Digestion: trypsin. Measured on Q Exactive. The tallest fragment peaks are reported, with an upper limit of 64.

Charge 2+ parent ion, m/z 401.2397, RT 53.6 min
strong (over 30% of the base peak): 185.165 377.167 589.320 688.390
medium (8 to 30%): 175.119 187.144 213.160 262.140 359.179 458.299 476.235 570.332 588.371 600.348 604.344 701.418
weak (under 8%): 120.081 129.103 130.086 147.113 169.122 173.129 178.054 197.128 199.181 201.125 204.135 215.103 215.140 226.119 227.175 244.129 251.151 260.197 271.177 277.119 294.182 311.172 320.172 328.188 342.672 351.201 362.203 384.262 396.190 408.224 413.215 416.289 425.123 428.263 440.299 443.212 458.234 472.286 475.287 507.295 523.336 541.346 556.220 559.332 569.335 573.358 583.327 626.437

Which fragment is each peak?
y1 +K = 147.11 | y2 +N[Deamidated] = 262.14 | y3 +D = 377.17 | y4 +V = 476.24 | y5 +L = 589.32 | y6 +V = 688.39 | b2 +IV = 213.16 | y1-H2O = 129.10 | y1-NH3 = 130.09 | y2-H2O = 244.13 | a2 = 185.17 | internal VD = 215.10 | internal LVD = 328.19 | internal LVDN[Deamidated] = 443.21

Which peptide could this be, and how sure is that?
IVLVDN[Deamidated]K
Certainty: almost certain

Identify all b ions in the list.
b2.